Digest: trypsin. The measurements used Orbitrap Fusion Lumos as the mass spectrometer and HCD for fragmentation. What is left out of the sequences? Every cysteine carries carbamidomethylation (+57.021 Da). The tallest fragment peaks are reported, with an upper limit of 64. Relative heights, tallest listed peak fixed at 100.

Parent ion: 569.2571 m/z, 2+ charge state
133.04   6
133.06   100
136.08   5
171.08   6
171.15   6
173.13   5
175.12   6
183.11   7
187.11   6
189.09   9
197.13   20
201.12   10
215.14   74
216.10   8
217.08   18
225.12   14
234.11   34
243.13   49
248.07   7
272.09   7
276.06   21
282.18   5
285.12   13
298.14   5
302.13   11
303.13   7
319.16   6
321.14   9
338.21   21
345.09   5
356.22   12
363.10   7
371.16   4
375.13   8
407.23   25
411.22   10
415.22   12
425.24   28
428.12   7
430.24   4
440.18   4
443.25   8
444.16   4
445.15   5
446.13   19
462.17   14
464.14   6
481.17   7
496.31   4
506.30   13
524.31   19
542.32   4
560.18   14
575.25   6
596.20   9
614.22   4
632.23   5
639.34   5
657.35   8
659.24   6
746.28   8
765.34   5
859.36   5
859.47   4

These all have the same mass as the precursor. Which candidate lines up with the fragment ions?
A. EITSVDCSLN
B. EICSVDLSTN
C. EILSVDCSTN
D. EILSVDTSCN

C. Matching the b and y ions to the spectrum gives 2 for A, 4 for B, 10 for C and 8 for D.

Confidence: firm
Peak labels:
133.04 imm. C(cam)
133.06 y1
171.08 ST-18 internal
173.13 LS-28 internal
183.11 LS-18 internal
187.11 SV internal
189.09 ST internal
201.12 LS internal
215.14 a2
216.10 y2-18
217.08 y2-17
225.12 b2-18
234.11 y2
243.13 b2
248.07 CS internal
276.06 DC internal
302.13 SVD internal
303.13 y3-18
321.14 y3
338.21 b3-18
345.09 DCS-18 internal
356.22 b3
363.10 DCS internal
375.13 VDC internal
415.22 LSVD internal
425.24 b4-18
443.25 b4
462.17 SVDC internal
464.14 y4-17
481.17 y4
524.31 b5-18
542.32 b5
596.20 y5
639.34 b6-18
657.35 b6